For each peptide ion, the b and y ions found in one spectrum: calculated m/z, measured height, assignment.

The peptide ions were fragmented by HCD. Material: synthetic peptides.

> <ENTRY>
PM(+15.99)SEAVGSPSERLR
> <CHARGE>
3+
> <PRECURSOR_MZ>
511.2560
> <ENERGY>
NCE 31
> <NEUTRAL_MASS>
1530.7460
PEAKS
901.485 <1> (y8)
717.854 <33> (y13(2+))
688.297 <1> (b7)
644.336 <100> (y12(2+))
600.820 <12> (y11(2+))
536.299 <20> (y10(2+))
532.207 <2> (b5)
500.780 <10> (y9(2+))
461.170 <2> (b4)
451.246 <9> (y8(2+))
444.304 <1> (y3)
422.735 <1> (y7(2+))
379.219 <3> (y6(2+))
332.127 <2> (b3)
245.095 <19> (b2)
222.656 <2> (y3(2+))
175.119 <4> (y1)
END

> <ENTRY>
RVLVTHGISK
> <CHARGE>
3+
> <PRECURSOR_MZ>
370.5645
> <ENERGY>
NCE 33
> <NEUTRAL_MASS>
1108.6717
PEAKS
854.509 <1> (y8)
763.457 <7> (b7)
741.425 <1> (y7)
706.436 <4> (b6)
642.357 <7> (y6)
569.377 <62> (b5)
541.309 <14> (y5)
482.290 <4> (b9(2+))
468.329 <51> (b4)
438.774 <4> (b8(2+))
404.250 <48> (y4)
382.232 <100> (b7(2+))
369.261 <88> (b3)
353.722 <60> (b6(2+))
347.229 <7> (y3)
321.682 <5> (y6(2+))
285.192 <2> (b5(2+))
271.158 <25> (y5(2+))
256.177 <26> (b2)
234.145 <59> (y2)
185.134 <1> (b3(2+))
147.113 <26> (y1)
END

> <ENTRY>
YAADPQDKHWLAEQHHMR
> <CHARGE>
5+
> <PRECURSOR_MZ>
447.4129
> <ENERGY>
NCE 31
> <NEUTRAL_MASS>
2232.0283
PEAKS
1021.500 <30> (y8)
908.416 <44> (y7)
837.378 <18> (y6)
794.383 <34> (y12(2+))
763.357 <13> (b13(2+))
708.336 <54> (y5)
672.823 <39> (y10(2+))
643.304 <20> (y15(3+))
643.299 <20> (b16(3+))
604.962 <100> (y14(3+))
604.293 <38> (y9(2+))
580.277 <52> (y4)
572.611 <15> (y13(3+))
529.925 <18> (y12(3+))
511.253 <50> (y8(2+))
491.582 <13> (y11(3+))
454.711 <80> (y7(2+))
448.884 <25> (y10(3+))
443.218 <93> (y3)
421.172 <25> (b4)
354.672 <30> (y5(2+))
306.159 <68> (y2)
290.642 <32> (y4(2+))
235.108 <82> (b2)
222.113 <38> (y3(2+))
175.119 <74> (y1)
END

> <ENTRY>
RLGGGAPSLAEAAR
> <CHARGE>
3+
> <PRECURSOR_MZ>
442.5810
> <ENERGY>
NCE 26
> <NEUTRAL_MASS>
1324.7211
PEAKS
880.500 <2> (b10)
814.442 <4> (y8)
809.463 <10> (b9)
717.389 <22> (y7)
696.379 <39> (b8)
630.357 <20> (y6)
517.273 <100> (y5)
512.294 <95> (b6)
505.275 <1> (b11(2+))
446.236 <55> (y4)
441.257 <17> (b5)
440.754 <4> (b10(2+))
407.725 <37> (y8(2+))
405.235 <4> (b9(2+))
384.235 <1> (b4)
348.693 <7> (b8(2+))
317.193 <25> (y3)
315.682 <4> (y6(2+))
305.177 <7> (b7(2+))
259.140 <5> (y5(2+))
256.651 <2> (b6(2+))
246.156 <5> (y2)
223.622 <1> (y4(2+))
221.132 <1> (b5(2+))
175.119 <6> (y1)
END

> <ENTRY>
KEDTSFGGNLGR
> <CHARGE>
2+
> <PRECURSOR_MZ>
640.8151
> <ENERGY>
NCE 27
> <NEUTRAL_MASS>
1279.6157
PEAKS
1152.528 <92> (y11)
1106.511 <2> (b11)
1049.490 <4> (b10)
1023.485 <100> (y10)
936.406 <3> (b9)
908.458 <56> (y9)
807.411 <57> (y8)
765.341 <3> (b7)
720.379 <47> (y7)
708.320 <10> (b6)
576.768 <2> (y11(2+))
573.310 <50> (y6)
561.251 <8> (b5)
516.289 <7> (y5)
474.219 <7> (b4)
459.267 <3> (y4)
373.172 <25> (b3)
345.224 <3> (y3)
258.145 <11> (b2)
232.140 <6> (y2)
175.119 <6> (y1)
END

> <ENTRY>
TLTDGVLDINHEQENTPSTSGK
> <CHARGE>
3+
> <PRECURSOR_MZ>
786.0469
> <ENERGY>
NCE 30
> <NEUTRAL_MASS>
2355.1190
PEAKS
1769.830 <1> (y16)
1656.746 <2> (y15)
1541.719 <3> (y14)
1428.635 <12> (y13)
1314.592 <8> (y12)
1177.533 <12> (y11)
1077.003 <1> (b20(2+))
1071.501 <85> (y20(2+))
1048.491 <11> (y10)
1020.977 <32> (y19(2+))
963.464 <43> (y18(2+))
934.953 <8> (y17(2+))
920.432 <10> (y9)
885.419 <65> (y16(2+))
828.877 <32> (y15(2+))
815.415 <1> (b8)
791.389 <11> (y8)
771.363 <16> (y14(2+))
714.821 <13> (y13(2+))
700.388 <1> (b7)
677.346 <11> (y7)
657.800 <11> (y12(2+))
587.304 <5> (b6)
576.299 <74> (y6)
488.235 <4> (b5)
479.246 <6> (y5)
431.214 <5> (b4)
392.214 <13> (y4)
316.187 <16> (b3)
291.166 <20> (y3)
288.653 <1> (y6(2+))
215.139 <100> (b2)
204.134 <13> (y2)
147.113 <5> (y1)
END

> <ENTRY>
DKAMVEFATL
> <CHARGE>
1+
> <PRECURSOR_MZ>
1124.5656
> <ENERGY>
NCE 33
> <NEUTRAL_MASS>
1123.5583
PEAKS
993.471 <32> (b9)
892.423 <62> (b8)
821.386 <60> (b7)
674.318 <91> (b6)
545.275 <100> (b5)
446.207 <91> (b4)
315.166 <70> (b3)
244.129 <46> (b2)
233.150 <23> (y2)
END

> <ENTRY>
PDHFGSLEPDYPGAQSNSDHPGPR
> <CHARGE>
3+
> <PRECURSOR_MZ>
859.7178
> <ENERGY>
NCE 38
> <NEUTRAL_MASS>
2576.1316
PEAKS
1694.752 <1> (y16)
1482.672 <2> (y14)
1319.609 <27> (y13)
1258.537 <6> (b11)
1240.547 <2> (y23(2+))
1222.556 <16> (y12)
1165.534 <6> (y11)
1095.474 <18> (b10)
1094.497 <10> (y10)
966.439 <28> (y9)
883.394 <34> (b8)
879.407 <12> (y8)
765.364 <6> (y7)
754.352 <14> (b7)
742.328 <3> (b14(2+))
741.840 <2> (y14(2+))
678.332 <4> (y6)
660.308 <22> (y13(2+))
641.268 <15> (b6)
611.782 <4> (y12(2+))
583.271 <2> (y11(2+))
563.305 <100> (y5)
554.236 <7> (b5)
548.241 <3> (b10(2+))
547.752 <2> (y10(2+))
497.214 <10> (b4)
483.723 <3> (y9(2+))
442.201 <3> (b8(2+))
440.207 <4> (y8(2+))
426.246 <83> (y4)
383.186 <3> (y7(2+))
350.146 <33> (b3)
329.193 <13> (y3)
272.172 <9> (y2)
213.087 <43> (b2)
175.119 <12> (y1)
END

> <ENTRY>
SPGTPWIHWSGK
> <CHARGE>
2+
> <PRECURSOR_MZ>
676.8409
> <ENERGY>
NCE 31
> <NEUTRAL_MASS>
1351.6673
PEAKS
1206.569 <1> (b11)
1168.590 <15> (y10)
1149.548 <1> (b10)
1111.568 <5> (y9)
1062.516 <3> (b9)
1010.521 <100> (y8)
913.468 <9> (y7)
876.436 <4> (b8)
739.377 <3> (b7)
727.389 <13> (y6)
633.325 <18> (y11(2+))
626.293 <1> (b6)
614.305 <27> (y5)
584.799 <4> (y10(2+))
575.277 <1> (b10(2+))
556.288 <6> (y9(2+))
505.764 <24> (y8(2+))
477.246 <17> (y4)
457.238 <1> (y7(2+))
343.161 <33> (b4)
291.166 <14> (y3)
242.114 <16> (b3)
204.134 <6> (y2)
185.092 <15> (b2)
147.113 <9> (y1)
END

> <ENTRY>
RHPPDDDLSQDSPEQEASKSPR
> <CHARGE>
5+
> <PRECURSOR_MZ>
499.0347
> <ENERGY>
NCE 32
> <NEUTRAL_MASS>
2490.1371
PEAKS
1031.512 <7> (y9)
946.438 <6> (b8)
902.469 <12> (y8)
833.354 <22> (b7)
774.410 <15> (y7)
665.815 <17> (y12(2+))
645.368 <13> (y6)
638.781 <16> (b11(2+))
608.302 <20> (y11(2+))
581.268 <6> (b10(2+))
574.331 <13> (y5)
564.786 <89> (y10(2+))
517.239 <18> (b9(2+))
516.259 <14> (y9(2+))
487.299 <4> (y4)
473.723 <34> (b8(2+))
451.738 <7> (y8(2+))
417.180 <100> (b7(2+))
391.220 <3> (b3)
376.860 <30> (y10(3+))
359.667 <10> (b6(2+))
359.204 <14> (y3)
345.161 <6> (b9(3+))
302.154 <6> (b5(2+))
294.167 <34> (b2)
272.172 <9> (y2)
175.119 <6> (y1)
END